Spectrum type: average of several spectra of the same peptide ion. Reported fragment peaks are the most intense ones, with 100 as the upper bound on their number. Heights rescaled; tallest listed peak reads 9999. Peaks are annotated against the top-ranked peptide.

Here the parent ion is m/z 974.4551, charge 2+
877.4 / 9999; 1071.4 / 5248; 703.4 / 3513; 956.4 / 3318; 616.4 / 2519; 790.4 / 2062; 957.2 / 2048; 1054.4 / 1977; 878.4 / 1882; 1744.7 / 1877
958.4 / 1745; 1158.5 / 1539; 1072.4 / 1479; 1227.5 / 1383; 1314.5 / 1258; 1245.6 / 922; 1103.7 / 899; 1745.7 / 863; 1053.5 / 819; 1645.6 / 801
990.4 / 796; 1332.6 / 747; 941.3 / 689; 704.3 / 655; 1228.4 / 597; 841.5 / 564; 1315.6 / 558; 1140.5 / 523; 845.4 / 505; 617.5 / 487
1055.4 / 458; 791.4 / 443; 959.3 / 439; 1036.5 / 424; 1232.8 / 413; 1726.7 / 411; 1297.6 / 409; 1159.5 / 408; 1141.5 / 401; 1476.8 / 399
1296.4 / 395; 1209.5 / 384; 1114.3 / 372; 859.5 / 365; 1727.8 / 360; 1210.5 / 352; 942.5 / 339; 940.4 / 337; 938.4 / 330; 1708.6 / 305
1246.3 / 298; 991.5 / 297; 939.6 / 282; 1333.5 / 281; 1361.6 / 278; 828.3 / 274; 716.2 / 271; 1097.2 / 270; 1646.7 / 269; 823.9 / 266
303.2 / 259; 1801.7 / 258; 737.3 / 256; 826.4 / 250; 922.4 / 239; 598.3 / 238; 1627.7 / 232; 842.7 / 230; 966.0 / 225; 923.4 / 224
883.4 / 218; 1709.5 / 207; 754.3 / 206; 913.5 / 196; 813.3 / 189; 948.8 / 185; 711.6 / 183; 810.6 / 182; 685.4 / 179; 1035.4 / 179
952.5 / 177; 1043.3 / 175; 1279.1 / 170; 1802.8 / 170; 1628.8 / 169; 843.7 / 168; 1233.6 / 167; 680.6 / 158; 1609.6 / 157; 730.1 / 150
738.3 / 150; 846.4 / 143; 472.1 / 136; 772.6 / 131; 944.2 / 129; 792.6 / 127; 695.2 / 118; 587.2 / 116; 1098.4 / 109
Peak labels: 303.2 (y_3), 616.4 (y_6), 703.4 (y_7), 790.4 (y_8), 877.4 (y_9), 990.4 (y_10), 1103.7 (y_11), 1232.8 (y_12), 1361.6 (y_13), 1476.8 (y_14), 716.2 (b_6), 845.4 (b_7), 1071.4 (b_9), 1158.5 (b_10), 1245.6 (b_11), 1332.6 (b_12), 1645.6 (b_15), 1744.7 (b_16), 1801.7 (b_17), 598.3 (y_6-18), 859.5 (y_9-18), 828.3 (b_7-17), 940.4 (b_8-18), 941.3 (b_8-17), 1053.5 (b_9-18), 1054.4 (b_9-17), 1140.5 (b_10-18), 1227.5 (b_11-18), 1314.5 (b_12-18), 1627.7 (b_15-18), 1726.7 (b_16-18), 617.5 (y_6 M+1), 704.3 (y_7 M+1), 791.4 (y_8 M+1), 846.4 (b_7 M+1), 878.4 (y_9 M+1), 991.5 (y_10 M+1), 1055.4 (b_9-17 M+1), 1072.4 (b_9 M+1), 1159.5 (b_10 M+1), 1333.5 (b_12 M+1), 1646.7 (b_15 M+1), 1745.7 (b_16 M+1), 1802.8 (b_17 M+1)
Rank 1: DLNEDEELISSSPSEVGK (confidence 0.99)
Mods: none
Molecular formula: C80H130N20O36
Bond coverage: 12 of 17
Residues the ladder does not order: D1-E4, P13-E15

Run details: Source species: Schizosaccharomyces pombe. Fragmented by CID. Expect fragment mass errors of up to 0.5 m/z.